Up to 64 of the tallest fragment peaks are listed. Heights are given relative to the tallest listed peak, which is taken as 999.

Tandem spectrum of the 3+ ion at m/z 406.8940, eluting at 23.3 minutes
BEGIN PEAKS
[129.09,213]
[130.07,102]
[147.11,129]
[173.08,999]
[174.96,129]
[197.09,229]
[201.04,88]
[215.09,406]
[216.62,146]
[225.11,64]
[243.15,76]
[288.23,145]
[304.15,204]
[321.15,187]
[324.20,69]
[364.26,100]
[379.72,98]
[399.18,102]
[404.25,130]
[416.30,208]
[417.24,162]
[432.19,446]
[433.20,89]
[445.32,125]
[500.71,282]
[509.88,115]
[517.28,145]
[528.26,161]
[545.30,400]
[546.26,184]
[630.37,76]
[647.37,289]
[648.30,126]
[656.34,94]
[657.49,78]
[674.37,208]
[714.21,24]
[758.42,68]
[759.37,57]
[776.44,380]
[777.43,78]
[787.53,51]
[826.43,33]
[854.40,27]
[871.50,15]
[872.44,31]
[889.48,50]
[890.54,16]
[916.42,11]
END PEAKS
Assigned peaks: 174.96 (y1) | 216.62 (b4++ or y3++) | 304.15 (b3) | 404.25 (a4) | 432.19 (y3 or b4) | 528.26 (y4-NH3) | 545.30 (y4) | 546.26 (y4 isotope) | 656.34 (b6-H2O) | 674.37 (b6) | 916.42 (b8)
Hits:
1. ESSKEIIEKR [firm, 99%]
Modifications: none
Elemental formula: C51H91N15O19
Precursor error: -1.1 ppm
Share of listed intensity explained: 28%
Bond coverage: 4 of 9
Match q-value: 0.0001
Protein match: Zinc finger protein 3 (Zfp3, Q8BLB0)
Neutral mass: 1217.660 Da
Order not shown by the fragments: E1-S3, K4-I6, I7-E8

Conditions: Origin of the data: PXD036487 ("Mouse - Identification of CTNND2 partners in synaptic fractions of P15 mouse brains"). Organism of origin: Mus musculus. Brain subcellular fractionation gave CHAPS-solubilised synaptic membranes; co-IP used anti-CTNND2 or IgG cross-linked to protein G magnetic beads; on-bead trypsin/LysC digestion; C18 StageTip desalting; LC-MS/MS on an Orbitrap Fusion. Sample conditions: strain: Swiss; material: brain synaptic membrane fraction; time: postnatal day 15. Digestion: trypsin. Note that the data were acquired on Orbitrap Fusion with HCD fragmentation. MS2 resolution: low (0.5 m/z tolerance).